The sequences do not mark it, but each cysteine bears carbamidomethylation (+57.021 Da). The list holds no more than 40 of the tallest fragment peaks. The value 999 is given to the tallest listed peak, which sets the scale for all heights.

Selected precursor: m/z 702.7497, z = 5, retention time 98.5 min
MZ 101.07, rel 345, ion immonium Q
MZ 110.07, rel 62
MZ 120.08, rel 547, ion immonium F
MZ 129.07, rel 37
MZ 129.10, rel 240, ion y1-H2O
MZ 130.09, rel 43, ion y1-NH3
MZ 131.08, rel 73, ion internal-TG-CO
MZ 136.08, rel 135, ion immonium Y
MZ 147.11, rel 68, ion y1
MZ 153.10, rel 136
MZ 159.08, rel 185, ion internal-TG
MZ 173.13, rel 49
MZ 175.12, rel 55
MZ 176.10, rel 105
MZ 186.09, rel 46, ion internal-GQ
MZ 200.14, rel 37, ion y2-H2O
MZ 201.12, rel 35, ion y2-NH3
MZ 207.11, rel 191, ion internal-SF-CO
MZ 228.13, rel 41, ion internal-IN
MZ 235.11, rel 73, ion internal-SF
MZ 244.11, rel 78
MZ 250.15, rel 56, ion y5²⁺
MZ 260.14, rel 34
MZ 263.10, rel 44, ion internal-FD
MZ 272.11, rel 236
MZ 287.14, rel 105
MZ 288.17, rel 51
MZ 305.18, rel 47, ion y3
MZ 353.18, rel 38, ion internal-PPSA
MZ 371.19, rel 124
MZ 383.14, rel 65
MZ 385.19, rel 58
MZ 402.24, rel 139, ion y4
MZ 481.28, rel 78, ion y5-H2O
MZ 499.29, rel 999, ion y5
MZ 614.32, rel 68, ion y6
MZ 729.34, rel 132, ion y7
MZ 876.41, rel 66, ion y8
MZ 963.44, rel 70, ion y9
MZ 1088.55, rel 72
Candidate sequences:
* [+43.0058]-TGQPMINLYTDRETGKLKGEATVSFDDPPSAK (good)
PTMs: carbamylation on the N-terminus
Theoretical neutral mass: 3508.7144 Da
Organism: Homo sapiens
Measured neutral mass: 3508.712 Da
Residues whose order the peaks leave open: T1-V23, S30-A31

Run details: Species: Homo sapiens. Sample details: material: peripheral blood mononuclear cells; treatment: inflammatory stimulation; extract: nuclear proteins; method: Q Exactive LC-MS/MS. Enzyme used for proteolysis: trypsin. Fragmentation | HCD.